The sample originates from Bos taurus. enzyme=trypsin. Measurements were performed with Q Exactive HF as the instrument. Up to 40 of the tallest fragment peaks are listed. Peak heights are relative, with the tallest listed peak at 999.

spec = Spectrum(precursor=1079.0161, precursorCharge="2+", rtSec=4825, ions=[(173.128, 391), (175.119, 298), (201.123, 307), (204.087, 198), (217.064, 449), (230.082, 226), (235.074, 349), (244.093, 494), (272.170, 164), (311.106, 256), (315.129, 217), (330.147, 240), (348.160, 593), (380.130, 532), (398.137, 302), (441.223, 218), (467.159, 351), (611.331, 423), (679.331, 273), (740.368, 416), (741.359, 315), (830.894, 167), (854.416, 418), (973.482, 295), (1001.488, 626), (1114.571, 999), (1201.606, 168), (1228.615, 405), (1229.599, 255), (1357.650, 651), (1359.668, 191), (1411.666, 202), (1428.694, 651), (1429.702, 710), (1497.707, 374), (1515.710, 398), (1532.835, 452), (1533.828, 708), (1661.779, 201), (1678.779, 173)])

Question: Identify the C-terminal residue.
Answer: Leucine or isoleucine (L/I).

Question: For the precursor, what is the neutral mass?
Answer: With 1.00728 as the proton mass, (m/z − 1.00728) × 2 = 2156.018 Da.

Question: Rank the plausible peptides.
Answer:
1. GVFHGIENFINEASYM(ox)SIL (99%)

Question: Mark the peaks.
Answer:
mz,ion
441.223,b4
611.331,b6
740.368,b7
854.416,b8
1001.488,b9
1114.571,b10
1228.615,b11
1357.650,b12
679.331,b12(2+)
1428.694,b13
1515.710,b14
1678.779,b15
1411.666,b13-17
1497.707,b14-18
1661.779,b15-17
830.894,b15-18(2+)
173.128,SI-28 internal
201.123,SI internal
217.064,M(ox)S-18 internal
235.074,M(ox)S internal
244.093,EN internal
311.106,YM(ox) internal
315.129,NEA internal
330.147,M(ox)SI-18 internal
348.160,M(ox)SI internal
380.130,SYM(ox)-18 internal
398.137,SYM(ox) internal
1429.702,b13 isotope

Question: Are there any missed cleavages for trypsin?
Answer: Count: 0.

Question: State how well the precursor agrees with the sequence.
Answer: Error in ppm: -3.3 (calculated m/z 1079.0197).

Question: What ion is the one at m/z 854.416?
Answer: Identity of m/z 854.416: b8 - the first 8 residues (GVFHGIEN), charge 1+.